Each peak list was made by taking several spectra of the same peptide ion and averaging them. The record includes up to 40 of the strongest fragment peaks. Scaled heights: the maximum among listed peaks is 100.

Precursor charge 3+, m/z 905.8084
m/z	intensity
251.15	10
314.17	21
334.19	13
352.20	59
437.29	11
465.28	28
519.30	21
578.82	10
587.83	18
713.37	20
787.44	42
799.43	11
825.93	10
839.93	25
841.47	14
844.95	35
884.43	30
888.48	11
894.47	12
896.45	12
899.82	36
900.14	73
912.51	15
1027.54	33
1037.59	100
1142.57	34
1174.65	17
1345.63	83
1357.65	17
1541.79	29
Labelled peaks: int HPV = 334.19 | y10++ = 519.30 | y11-H2O++ = 578.82 | y11++ = 587.83 | y7 = 713.37 | y15++ = 787.44 | b7 = 799.43 | b15++ = 839.93 | y8 = 841.47 | y16++ = 844.95 | precursor-H2O+++ = 899.82 | precursor-NH3+++ = 900.14 | b8 = 912.51 | b9 = 1027.54 | y10 = 1037.59 | b10 = 1142.57 | y11 = 1174.65 | b14 = 1541.79
Suggested sequence: RNMINVALN[+0.9840]N[+0.9840]GTLQHPVKGVHTGSR, probability 90%
Chemical formula: C114H191N39O36S
Theoretical neutral mass: 2714.4035 Da
Backbone bonds with an ion: 8 of 24
Taxon: Escherichia coli
Residues whose order the peaks leave open: R1-A7, G11-Q14, P16-V17, G19-R25

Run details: The biological material was derived from Escherichia coli. The method of fragmentation was HCD.